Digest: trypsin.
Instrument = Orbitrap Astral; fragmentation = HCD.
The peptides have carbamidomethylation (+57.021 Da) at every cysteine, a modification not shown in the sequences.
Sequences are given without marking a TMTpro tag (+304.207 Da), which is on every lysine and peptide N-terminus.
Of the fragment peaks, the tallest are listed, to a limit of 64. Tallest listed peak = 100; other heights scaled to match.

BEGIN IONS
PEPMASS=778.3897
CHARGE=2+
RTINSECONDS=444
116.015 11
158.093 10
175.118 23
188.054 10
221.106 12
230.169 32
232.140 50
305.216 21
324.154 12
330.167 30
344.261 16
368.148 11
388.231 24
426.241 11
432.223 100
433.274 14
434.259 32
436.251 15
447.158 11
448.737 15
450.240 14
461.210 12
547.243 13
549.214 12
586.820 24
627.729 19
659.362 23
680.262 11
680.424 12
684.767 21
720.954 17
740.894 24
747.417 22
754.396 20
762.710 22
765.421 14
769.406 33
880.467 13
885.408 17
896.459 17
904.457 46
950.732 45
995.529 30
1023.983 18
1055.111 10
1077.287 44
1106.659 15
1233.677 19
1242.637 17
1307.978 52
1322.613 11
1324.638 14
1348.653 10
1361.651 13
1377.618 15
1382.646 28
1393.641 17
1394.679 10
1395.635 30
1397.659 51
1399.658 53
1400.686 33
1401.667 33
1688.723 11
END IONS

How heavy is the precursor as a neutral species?
The expression (m/z − 1.00728) × 2 evaluates to 1554.765 Da.

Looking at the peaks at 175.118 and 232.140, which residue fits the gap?
The observed gap, 57.022, agrees with the residue mass of glycine (G), 57.021.

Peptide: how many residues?
A total of 11 residues.

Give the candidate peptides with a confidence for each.
MSEIMIDAEGR [0.99]

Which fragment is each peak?
y1-NH3: 158.093
y1: 175.118
y2: 232.140
internal SEI: 330.167
y4: 432.223
b1: 436.251
y5: 547.243
b4-H2O: 747.417
b4: 765.421
b5: 896.459
y8: 904.457
b9: 1324.638

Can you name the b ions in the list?
b1, b4, b5 and b9.

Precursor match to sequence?
Theory gives m/z 778.3926; the error is then -3.7 ppm.

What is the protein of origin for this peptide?
Dipeptidyl peptidase 8 (DPP8, Q6V1X1), residues 345 to 355.

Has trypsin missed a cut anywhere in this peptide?
No, none.